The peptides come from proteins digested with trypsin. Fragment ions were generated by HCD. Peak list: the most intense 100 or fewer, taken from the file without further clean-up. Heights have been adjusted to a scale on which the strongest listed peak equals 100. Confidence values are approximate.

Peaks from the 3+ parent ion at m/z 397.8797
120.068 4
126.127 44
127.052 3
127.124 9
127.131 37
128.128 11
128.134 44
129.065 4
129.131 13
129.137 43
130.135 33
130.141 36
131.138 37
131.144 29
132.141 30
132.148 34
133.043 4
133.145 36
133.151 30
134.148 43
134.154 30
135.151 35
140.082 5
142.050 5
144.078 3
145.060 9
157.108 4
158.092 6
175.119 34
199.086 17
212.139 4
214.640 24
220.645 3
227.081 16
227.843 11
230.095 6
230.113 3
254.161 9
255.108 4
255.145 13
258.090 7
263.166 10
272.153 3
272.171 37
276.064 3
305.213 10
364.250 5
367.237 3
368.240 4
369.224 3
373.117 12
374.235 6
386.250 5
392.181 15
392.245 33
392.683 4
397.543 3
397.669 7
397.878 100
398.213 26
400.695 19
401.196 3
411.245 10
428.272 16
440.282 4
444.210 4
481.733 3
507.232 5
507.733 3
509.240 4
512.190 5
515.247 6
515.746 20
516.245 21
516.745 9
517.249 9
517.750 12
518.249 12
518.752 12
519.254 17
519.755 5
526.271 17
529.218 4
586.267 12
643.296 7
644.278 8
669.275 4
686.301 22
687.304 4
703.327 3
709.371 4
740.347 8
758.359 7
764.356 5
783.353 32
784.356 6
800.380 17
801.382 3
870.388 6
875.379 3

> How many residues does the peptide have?
Length: 7 residues.

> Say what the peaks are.
126.127  reporter ion
127.124  reporter ion
127.131  reporter ion
128.128  reporter ion
128.134  reporter ion
129.131  reporter ion
129.137  reporter ion
130.135  reporter ion
130.141  reporter ion
131.138  reporter ion
131.144  reporter ion
132.141  reporter ion
132.148  reporter ion
133.043  immonium C(cam)
133.145  reporter ion
133.151  reporter ion
134.148  reporter ion
134.154  reporter ion
135.151  reporter ion
157.108  y1-H2O
158.092  y1-NH3
175.119  y1
214.640  y3++
230.095  PC[Carbamidomethyl]-CO internal
254.161  y2-H2O
255.145  y2-NH3
258.090  PC[Carbamidomethyl] internal
272.153  y4++
272.171  y2
276.064  C[Carbamidomethyl]D internal
305.213  intact tag
364.250  a1
373.117  PC[Carbamidomethyl]D internal
392.181  y6-NH3++
392.245  b1
392.683  y6-NH3++ isotope
397.878  parent+++
398.213  parent+++ isotope
400.695  y6++
401.196  y6++ isotope
411.245  y3-NH3
428.272  y3
526.271  y4-NH3
529.218  PC[Carbamidomethyl]DR internal
686.301  y5-NH3
687.304  y5-NH3 isotope
703.327  y5
764.356  b4
783.353  y6-NH3
784.356  y6-NH3 isotope
800.380  y6
801.382  y6 isotope

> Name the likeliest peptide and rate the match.
[TMTpro]-SPC[Carbamidomethyl]DRPR
Probability correct: 99%

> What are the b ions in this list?
b1 and b4.